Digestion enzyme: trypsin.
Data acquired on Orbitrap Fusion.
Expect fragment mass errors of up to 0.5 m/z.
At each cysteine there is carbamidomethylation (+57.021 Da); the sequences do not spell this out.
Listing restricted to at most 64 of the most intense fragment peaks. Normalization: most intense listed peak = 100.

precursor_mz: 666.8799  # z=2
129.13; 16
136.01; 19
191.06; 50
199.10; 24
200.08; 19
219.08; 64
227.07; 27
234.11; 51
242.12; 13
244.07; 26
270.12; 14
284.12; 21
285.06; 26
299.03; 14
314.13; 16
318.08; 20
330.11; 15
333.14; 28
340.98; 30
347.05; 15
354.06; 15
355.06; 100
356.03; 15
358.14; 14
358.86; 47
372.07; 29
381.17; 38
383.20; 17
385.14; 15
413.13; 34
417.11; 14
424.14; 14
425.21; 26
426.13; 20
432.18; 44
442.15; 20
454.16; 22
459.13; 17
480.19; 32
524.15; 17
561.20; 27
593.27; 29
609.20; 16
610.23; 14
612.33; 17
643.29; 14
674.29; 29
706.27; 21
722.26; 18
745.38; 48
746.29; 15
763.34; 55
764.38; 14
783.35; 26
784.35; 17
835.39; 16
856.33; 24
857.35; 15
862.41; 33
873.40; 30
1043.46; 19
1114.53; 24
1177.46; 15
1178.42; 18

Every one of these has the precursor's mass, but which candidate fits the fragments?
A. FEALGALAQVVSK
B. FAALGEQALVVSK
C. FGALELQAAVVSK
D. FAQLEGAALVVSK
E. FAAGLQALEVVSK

The answer is E. b and y ions matched: 4 for A, 8 for B, 4 for C, 8 for D and 12 for E.

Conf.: 99%
Marked peaks: [(219.08, "b_2"), (234.11, "y_2"), (191.06, "a_2"), (745.38, "y_7"), (432.18, "y_4"), (873.40, "y_8"), (593.27, "y_12++"), (674.29, "y_6"), (333.14, "y_3"), (561.20, "y_5"), (1114.53, "y_11"), (442.15, "b_5-H2O"), (1043.46, "y_10"), (347.05, "b_4"), (746.29, "y_7 M+1")]